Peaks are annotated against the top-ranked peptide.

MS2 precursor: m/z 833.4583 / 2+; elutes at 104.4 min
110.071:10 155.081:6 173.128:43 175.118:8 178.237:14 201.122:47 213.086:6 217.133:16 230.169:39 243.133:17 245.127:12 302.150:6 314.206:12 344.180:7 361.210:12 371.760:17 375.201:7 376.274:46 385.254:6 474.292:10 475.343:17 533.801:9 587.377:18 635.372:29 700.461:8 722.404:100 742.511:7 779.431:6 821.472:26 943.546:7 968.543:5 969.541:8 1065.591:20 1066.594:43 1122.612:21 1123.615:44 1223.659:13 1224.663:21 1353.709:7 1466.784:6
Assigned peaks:
ion	m/z
internal-GP	155.08
a_2	173.13
b_2	201.12
internal-PF-CO	217.13
tag ion	230.17
internal-LE	243.13
internal-PF	245.13
internal-GPF	302.15
b_3	314.21
internal-LET	344.18
y_1	376.27
y_2	475.34
y_3	635.37
y_4	722.40
y_5	821.47
y_6	968.54
y_7	1065.59
y_8	1122.61
y_9	1223.66
Top candidate: TVLETGPFVSC(cam)VK(tmt) (confidence 0.99)
Modifications: carbamidomethylation on C11 and a TMT 6/10/11-plex tag on K13; Molecular formula: C72[13C]4H125N16[15N]O22S; Intensity explained: 64%; Bond coverage: 11 of 12; Protein match: Serotransferrin (TF, A0ABI7XZV6); Taxon: Felis catus; Precursor neutral mass: 1664.902 Da

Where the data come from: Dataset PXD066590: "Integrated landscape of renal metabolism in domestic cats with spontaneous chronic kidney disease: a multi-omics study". Material from Felis catus was analysed. Experimental condition: material: kidney cortex. Proteins were cut into peptides with trypsin. The peptides were measured on Orbitrap Fusion Lumos.